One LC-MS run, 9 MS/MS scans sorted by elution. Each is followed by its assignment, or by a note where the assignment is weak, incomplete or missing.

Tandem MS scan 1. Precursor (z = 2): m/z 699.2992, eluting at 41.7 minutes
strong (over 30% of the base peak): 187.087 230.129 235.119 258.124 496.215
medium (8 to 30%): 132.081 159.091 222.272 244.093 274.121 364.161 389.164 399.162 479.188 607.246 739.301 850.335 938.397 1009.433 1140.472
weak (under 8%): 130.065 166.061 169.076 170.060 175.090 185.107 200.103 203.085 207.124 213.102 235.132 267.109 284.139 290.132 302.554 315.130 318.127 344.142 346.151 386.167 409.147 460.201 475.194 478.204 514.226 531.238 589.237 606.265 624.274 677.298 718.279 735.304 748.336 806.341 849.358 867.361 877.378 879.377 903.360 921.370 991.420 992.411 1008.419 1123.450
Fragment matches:
399.162 y3
496.215 y4
624.274 y5
739.301 y6
867.361 y7
938.397 y8
1009.433 y9
1140.472 y10
258.124 b2
389.164 b3
460.201 b4
531.238 b5
244.093 y2-H2O
478.204 y4-H2O
479.188 y4-NH3
606.265 y5-H2O
607.246 y5-NH3
850.335 y7-NH3
921.370 y8-NH3
991.420 y9-H2O
992.411 y9-NH3
1123.450 y10-NH3
230.129 a2
175.090 internal MA-CO
200.103 internal AQ
203.085 internal MA
207.124 internal PH-CO
235.119 internal PH
267.109 internal HE
274.121 internal MAA
290.132 internal WM-CO
315.130 internal AQD
318.127 internal WM
346.151 internal PHE-H2O
364.161 internal PHE
386.167 internal AAQD
159.091 imm. W
Sequence: AWMAAQDQPHEN, probability 99%

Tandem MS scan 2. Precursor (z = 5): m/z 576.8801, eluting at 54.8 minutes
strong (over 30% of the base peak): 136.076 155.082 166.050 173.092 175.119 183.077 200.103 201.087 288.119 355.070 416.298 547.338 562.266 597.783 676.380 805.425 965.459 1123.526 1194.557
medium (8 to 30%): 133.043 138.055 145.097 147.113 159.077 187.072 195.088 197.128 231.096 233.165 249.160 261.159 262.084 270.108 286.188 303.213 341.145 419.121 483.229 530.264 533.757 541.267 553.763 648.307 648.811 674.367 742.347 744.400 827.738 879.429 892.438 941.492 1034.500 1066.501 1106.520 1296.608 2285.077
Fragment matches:
175.119 y1
303.213 y2
416.298 y3
547.338 y4
676.380 y5
805.425 y6
965.459 y7
483.229 y7^2+
1066.501 y8
533.757 y8^2+
1123.526 y9
562.266 y9^2+
1194.557 y10
597.783 y10^2+
648.307 y11^2+
200.103 b2
286.188 y2-NH3
1296.608 y23-NH3^2+
183.077 b2-NH3
145.097 internal AT-CO
155.082 internal AT-H2O
159.077 internal TG
173.092 internal AT
187.072 internal GE
195.088 internal GH
201.087 internal AE
231.096 internal ET
262.084 internal TC[Carbamidomethyl]
270.108 internal ETG-H2O
288.119 internal ETG
419.121 internal C[Carbamidomethyl]EE
133.043 imm. C(cam)
136.076 imm. Y
648.811 y11^2+ isotope
Sequence: AQAETGEIKGHYLN[Deamidated]ATAGTC[Carbamidomethyl]EEMIKR at M+1, probability 85% / something else, probability 15%

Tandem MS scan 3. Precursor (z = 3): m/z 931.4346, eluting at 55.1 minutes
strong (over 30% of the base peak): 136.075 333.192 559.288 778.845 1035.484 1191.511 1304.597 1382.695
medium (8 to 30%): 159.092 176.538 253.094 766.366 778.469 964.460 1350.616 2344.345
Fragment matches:
333.192 y2
559.288 y4
964.460 y8
1035.484 y9
1191.511 b12
1304.597 b13
778.845 b15^2+
253.094 internal HD
136.075 imm. Y
159.092 imm. W
Sequence: VGGSNHSHATQDLHDSIAAGNYPEWK at M+1, probability 90%

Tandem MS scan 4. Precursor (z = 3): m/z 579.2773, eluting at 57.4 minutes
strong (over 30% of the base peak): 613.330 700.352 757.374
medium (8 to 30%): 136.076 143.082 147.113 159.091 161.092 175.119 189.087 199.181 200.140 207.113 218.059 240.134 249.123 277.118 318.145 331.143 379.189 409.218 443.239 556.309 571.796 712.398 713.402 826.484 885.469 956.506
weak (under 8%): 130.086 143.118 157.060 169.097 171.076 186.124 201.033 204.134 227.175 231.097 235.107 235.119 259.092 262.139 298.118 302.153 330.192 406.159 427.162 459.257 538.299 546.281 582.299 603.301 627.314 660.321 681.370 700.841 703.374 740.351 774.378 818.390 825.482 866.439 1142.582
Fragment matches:
175.119 y1
409.218 y3
603.301 y4
302.153 y4^2+
660.321 y5
757.374 y6
379.189 y6^2+
885.469 y7
443.239 y7^2+
956.506 y8
1142.582 y9
571.796 y9^2+
700.841 y11^2+
774.378 y12^2+
189.087 b2
740.351 y6-NH3
627.314 y10-H2O^2+
171.076 b2-H2O
318.145 b3-H2O
161.092 a2
200.140 internal AK
207.113 internal SF-CO
231.097 internal EE-CO
235.107 internal SF
249.123 internal FE-CO
259.092 internal EE
277.118 internal FE
406.159 internal FEE
159.091 imm. W
Sequence: TSFEEWAKPGH[Carbamidomethyl]FSR, probability 75% / something else, probability 25%

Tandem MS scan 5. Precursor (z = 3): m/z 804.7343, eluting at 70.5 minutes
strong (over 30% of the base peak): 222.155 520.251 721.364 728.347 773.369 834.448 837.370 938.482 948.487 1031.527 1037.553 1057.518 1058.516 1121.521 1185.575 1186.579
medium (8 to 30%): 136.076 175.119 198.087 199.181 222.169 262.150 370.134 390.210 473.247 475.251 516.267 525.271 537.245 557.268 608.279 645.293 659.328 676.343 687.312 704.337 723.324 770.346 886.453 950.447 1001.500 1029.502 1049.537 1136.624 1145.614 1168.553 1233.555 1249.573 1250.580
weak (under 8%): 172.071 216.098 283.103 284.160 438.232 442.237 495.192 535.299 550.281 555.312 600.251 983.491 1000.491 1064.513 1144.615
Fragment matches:
175.119 y1
262.150 y2
390.210 y3
537.245 y4
723.324 y5
837.370 y6
950.447 y7
1121.521 y9
1249.573 y10
535.299 b5
721.364 b7
834.448 b8
948.487 b9
1049.537 b10
525.271 b10^2+
473.247 y4-CH4SO
659.328 y5-CH4SO
773.369 y6-CH4SO
886.453 y7-CH4SO
1000.491 y8-CH4SO
1057.518 y9-CH4SO
1185.575 y10-CH4SO
704.337 b7-NH3
1031.527 b10-H2O
516.267 b10-H2O^2+
1144.615 b11-H2O
199.181 a2
1001.500 y8-CH4SO isotope
1058.516 y9-CH4SO isotope
1145.614 b11-H2O isotope
1186.579 y10-CH4SO isotope
1250.580 y10 isotope
Sequence: LLGHNGEINTIQGNLNWM[Oxidation]QSR at M+1, probability 99%

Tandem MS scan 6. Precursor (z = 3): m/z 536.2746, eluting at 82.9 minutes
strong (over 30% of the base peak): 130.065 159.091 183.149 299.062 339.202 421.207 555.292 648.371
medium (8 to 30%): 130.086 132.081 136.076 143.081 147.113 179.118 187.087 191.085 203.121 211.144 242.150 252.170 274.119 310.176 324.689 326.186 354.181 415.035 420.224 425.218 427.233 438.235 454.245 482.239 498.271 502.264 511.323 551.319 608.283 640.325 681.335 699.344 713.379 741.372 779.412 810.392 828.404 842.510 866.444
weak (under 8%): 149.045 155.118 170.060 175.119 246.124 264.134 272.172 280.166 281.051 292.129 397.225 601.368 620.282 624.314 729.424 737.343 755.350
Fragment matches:
147.113 y1
310.176 y2
438.235 y3
551.319 y4
648.371 y5
324.689 y5^2+
779.412 y6
866.444 y7
640.325 y11^2+
427.233 b4
498.271 b5
555.292 b6
741.372 b7
828.404 b8
130.086 y1-NH3
420.224 y3-H2O
421.207 y3-NH3
810.392 b8-H2O
203.121 a2
713.379 a7
183.149 internal PI-CO
211.144 internal PI
242.150 internal IQ
246.124 internal WS-CO
264.134 internal QY-CO
274.119 internal WS
292.129 internal QY
339.202 internal PIQ
502.264 internal PIQY
136.076 imm. Y
159.091 imm. W
Sequence: MVPVAGWSMPIQYK, probability 75% / something else, probability 25%

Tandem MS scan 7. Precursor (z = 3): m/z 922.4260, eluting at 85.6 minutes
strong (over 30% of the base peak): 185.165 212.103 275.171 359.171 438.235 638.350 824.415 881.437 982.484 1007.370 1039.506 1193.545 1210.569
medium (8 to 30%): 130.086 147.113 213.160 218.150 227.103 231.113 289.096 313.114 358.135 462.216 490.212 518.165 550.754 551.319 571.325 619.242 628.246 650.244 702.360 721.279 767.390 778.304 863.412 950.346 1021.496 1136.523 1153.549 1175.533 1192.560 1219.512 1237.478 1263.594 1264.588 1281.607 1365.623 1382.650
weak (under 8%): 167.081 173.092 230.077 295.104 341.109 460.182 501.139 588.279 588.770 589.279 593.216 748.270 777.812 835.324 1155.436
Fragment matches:
147.113 y1
218.150 y2
275.171 y3
438.235 y4
551.319 y5
638.350 y6
767.390 y7
824.415 y8
881.437 y9
982.484 y10
1039.506 y11
1153.549 y12
1210.569 y13
1281.607 y14
1382.650 y15
213.160 b2
571.325 b5
130.086 y1-NH3
1021.496 y11-H2O
1136.523 y12-NH3
1192.560 y13-H2O
1193.545 y13-NH3
1263.594 y14-H2O
1264.588 y14-NH3
1365.623 y15-NH3
1219.512 y24-NH3^2+
185.165 a2
173.092 internal TA
212.103 internal PN
230.077 internal GGD
289.096 internal C[Carbamidomethyl]Q
358.135 internal QGGD
359.171 internal PNF
Sequence: VIPNFM[Oxidation]C[Carbamidomethyl]QGGDFTAGNGTGGESIYGAK at M+1, probability 90%

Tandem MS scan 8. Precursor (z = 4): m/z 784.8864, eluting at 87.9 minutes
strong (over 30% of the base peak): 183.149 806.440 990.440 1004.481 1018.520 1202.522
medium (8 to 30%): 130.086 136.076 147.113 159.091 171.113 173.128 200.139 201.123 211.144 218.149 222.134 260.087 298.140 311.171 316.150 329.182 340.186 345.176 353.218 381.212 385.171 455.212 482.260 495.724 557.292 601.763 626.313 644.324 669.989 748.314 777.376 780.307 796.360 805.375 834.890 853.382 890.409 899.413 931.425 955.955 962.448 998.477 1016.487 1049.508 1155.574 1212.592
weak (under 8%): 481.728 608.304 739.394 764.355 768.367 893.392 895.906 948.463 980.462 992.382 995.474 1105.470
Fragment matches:
147.113 y1
218.149 y2
381.212 y3
482.260 y4
806.440 y7
1018.520 y9
1155.574 y10
1212.592 y11
777.376 y14^2+
834.890 y15^2+
899.413 y16^2+
955.955 y17^2+
1004.481 y18^2+
669.989 y18^3+
171.113 b2
329.182 b4
557.292 b6
644.324 b7
1016.487 b11
130.086 y1-NH3
200.139 y2-H2O
201.123 y2-NH3
768.367 y14-H2O^2+
890.409 y16-H2O^2+
995.474 y18-H2O^2+
311.171 b4-H2O
626.313 b7-H2O
739.394 b8-H2O
998.477 b11-H2O
183.149 internal IP-CO
211.144 internal IP
260.087 internal SN[Deamidated]G
298.140 internal SLD-H2O
316.150 internal SLD
340.186 internal PLE
455.212 internal PLED
136.076 imm. Y
Sequence: LGASLDSISN[Deamidated]GIPLEDFGHGHPDPNLTYAK, probability 90%

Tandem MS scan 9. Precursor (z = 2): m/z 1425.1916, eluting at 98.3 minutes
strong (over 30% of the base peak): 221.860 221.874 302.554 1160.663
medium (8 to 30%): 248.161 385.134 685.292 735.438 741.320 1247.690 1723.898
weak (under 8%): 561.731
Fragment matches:
248.161 y2
735.438 y7
1160.663 y11
1247.690 y12
1723.898 y16
Sequence: APNGDAWVEAN[Deamidated]GQQYSPSQIGAFVLTK, probability 30% / APN[Deamidated]GDAWVEANGQQYSPSQIGAFVLTK, probability 30% / something else, probability 40%

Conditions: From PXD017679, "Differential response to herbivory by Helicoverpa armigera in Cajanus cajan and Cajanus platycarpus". The origin of the sample is Cajanus cajan. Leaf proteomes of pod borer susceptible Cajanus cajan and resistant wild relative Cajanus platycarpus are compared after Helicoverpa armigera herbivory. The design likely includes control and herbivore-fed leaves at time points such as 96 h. Sample details: material: leaf. Digestion: trypsin. The instrument in this experiment was Q Exactive HF.